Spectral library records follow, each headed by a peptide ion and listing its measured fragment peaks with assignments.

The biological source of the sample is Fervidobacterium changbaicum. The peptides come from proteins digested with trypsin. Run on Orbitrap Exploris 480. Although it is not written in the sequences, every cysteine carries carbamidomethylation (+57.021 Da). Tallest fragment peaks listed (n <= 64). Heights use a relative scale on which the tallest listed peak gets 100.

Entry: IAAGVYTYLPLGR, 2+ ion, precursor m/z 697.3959
m=120.081 h=14
m=129.102 h=11
m=133.043 h=3
m=136.075 h=20 [Imm-Y]
m=157.133 h=26 [a2]
m=169.098 h=6
m=175.119 h=11 [y1]
m=183.149 h=20 [int. LP-CO]
m=185.128 h=40 [b2]
m=199.182 h=3
m=200.104 h=8 [int. AAG]
m=200.139 h=6
m=211.143 h=11 [int. LP]
m=226.541 h=29
m=226.573 h=11
m=228.134 h=18 [int. AGV]
m=229.156 h=3
m=230.114 h=3
m=233.131 h=4
m=235.147 h=3
m=239.176 h=4
m=242.150 h=6
m=256.165 h=5 [b3]
m=258.090 h=3
m=261.127 h=3
m=265.119 h=5 [int. YT]
m=268.166 h=4 [int. PLG]
m=270.180 h=4
m=271.176 h=16
m=282.180 h=4
m=285.192 h=4 [a4]
m=299.171 h=26 [int. AAGV]
m=310.212 h=3
m=313.187 h=16 [b4]
m=339.239 h=3
m=341.218 h=8
m=357.214 h=13
m=367.234 h=5
m=384.261 h=9 [a5]
m=410.170 h=4
m=412.257 h=3 [b5]
m=425.248 h=10 [y4-NH3]
m=442.278 h=38 [y4]
m=474.235 h=3
m=479.303 h=3
m=483.266 h=3
m=531.272 h=6
m=555.364 h=15 [y5]
m=584.346 h=3
m=718.429 h=24 [y6]
m=719.421 h=13
m=819.471 h=39 [y7]
m=909.425 h=3
m=964.521 h=4 [y8-H2O]
m=965.516 h=5 [y8-NH3]
m=982.534 h=100 [y8]
m=1075.561 h=3
m=1081.603 h=10 [y9]
m=1082.607 h=10 [y9 13C]
m=1138.626 h=26 [y10]
m=1185.565 h=11
m=1186.554 h=6
m=1209.667 h=23 [y11]
m=1280.697 h=8 [y12]
Estimated confidence: 99%

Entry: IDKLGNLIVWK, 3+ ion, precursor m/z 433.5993
m=120.081 h=7
m=127.086 h=17
m=129.102 h=100 [y1-H2O]
m=130.086 h=26 [y1-NH3]
m=136.076 h=6
m=147.113 h=51 [y1]
m=159.092 h=47 [Imm-W]
m=159.110 h=6
m=170.061 h=7
m=175.119 h=8
m=183.113 h=5
m=184.108 h=8
m=185.164 h=7
m=187.087 h=8
m=199.180 h=9
m=201.124 h=11 [a2]
m=208.953 h=12
m=209.093 h=15
m=210.950 h=21
m=226.118 h=35
m=226.532 h=9
m=226.563 h=31
m=229.118 h=6 [b2]
m=244.130 h=25 [int. DK]
m=258.160 h=15 [int. VW-CO]
m=285.156 h=14 [int. LGN]
m=286.154 h=19 [int. VW]
m=288.170 h=11
m=298.155 h=9
m=315.178 h=6
m=316.165 h=15 [y2-NH3]
m=329.218 h=5 [a3]
m=333.192 h=86 [y2]
m=339.202 h=13 [b3-H2O]
m=353.220 h=6
m=355.217 h=7
m=357.213 h=16 [b3]
m=363.025 h=8
m=363.730 h=14
m=370.244 h=6
m=381.212 h=5
m=398.239 h=14 [int. LGNL]
m=452.287 h=7 [b4-H2O]
m=470.294 h=6 [b4]
m=497.311 h=5
m=511.248 h=7
m=526.335 h=8
m=527.326 h=5
m=535.842 h=7 [y9++]
m=536.334 h=5
m=545.344 h=29 [y4]
m=593.354 h=18 [y10++]
m=596.338 h=9
m=613.372 h=6
m=624.334 h=15 [b6-NH3]
m=641.360 h=20 [b6]
m=658.429 h=7 [y5]
m=709.423 h=10
m=726.445 h=7
m=737.416 h=10 [b7-NH3]
m=741.443 h=6
m=754.453 h=15 [b7]
m=829.491 h=33 [y7]
m=942.576 h=32 [y8]
Estimated confidence: 99%